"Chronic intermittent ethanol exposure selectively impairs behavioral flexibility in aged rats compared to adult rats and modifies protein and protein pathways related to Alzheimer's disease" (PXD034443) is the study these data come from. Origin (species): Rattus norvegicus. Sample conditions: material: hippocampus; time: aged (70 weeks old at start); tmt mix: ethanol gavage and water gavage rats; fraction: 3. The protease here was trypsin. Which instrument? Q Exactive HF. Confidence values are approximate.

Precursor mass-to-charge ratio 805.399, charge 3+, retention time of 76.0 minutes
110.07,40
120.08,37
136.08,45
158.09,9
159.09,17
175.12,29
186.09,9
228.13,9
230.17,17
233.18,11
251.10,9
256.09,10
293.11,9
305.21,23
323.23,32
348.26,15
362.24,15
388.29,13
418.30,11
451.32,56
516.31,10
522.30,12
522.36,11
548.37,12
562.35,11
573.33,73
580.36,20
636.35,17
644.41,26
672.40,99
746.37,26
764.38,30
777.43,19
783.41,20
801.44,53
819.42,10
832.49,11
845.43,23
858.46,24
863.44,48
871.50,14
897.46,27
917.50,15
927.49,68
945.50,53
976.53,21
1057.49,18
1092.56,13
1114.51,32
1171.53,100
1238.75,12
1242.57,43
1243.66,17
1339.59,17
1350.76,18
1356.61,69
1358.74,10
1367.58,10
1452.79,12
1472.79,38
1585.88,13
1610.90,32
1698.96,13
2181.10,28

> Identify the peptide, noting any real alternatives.
[+304.2071]-GPGGVEGSINAGGC[+57.0215]NFNSFLR (prob. 99%)

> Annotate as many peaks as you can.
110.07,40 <?>
120.08,37 <F immonium>
136.08,45 <?>
158.09,9 <y1-NH3>
159.09,17 <?>
175.12,29 <y1>
186.09,9 <NA internal>
228.13,9 <IN internal>
230.17,17 <?>
233.18,11 <?>
251.10,9 <?>
256.09,10 <?>
293.11,9 <?>
305.21,23 <intact tag>
323.23,32 <?>
348.26,15 <?>
362.24,15 <b1>
388.29,13 <?>
418.30,11 <?>
451.32,56 <?>
516.31,10 <b3>
522.30,12 <y4>
522.36,11 <?>
548.37,12 <?>
562.35,11 <?>
573.33,73 <b4>
580.36,20 <?>
636.35,17 <y5>
644.41,26 <a5>
672.40,99 <b5>
746.37,26 <?>
764.38,30 <?>
777.43,19 <?>
783.41,20 <y6>
801.44,53 <b6>
819.42,10 <?>
832.49,11 <?>
845.43,23 <?>
858.46,24 <b7>
863.44,48 <?>
871.50,14 <?>
897.46,27 <y7>
917.50,15 <a8>
927.49,68 <b8-H2O>
945.50,53 <b8>
976.53,21 <?>
1057.49,18 <y8>
1092.56,13 <?>
1114.51,32 <y9>
1171.53,100 <y10>
1238.75,12 <?>
1242.57,43 <y11>
1243.66,17 <b11>
1339.59,17 <y12-NH3>
1350.76,18 <?>
1356.61,69 <y12>
1358.74,10 <?>
1367.58,10 <?>
1452.79,12 <?>
1472.79,38 <?>
1585.88,13 <?>
1610.90,32 <?>
1698.96,13 <?>
2181.10,28 <?>

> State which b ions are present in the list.
b1, b3, b4, b5, b6, b7, b8 and b11.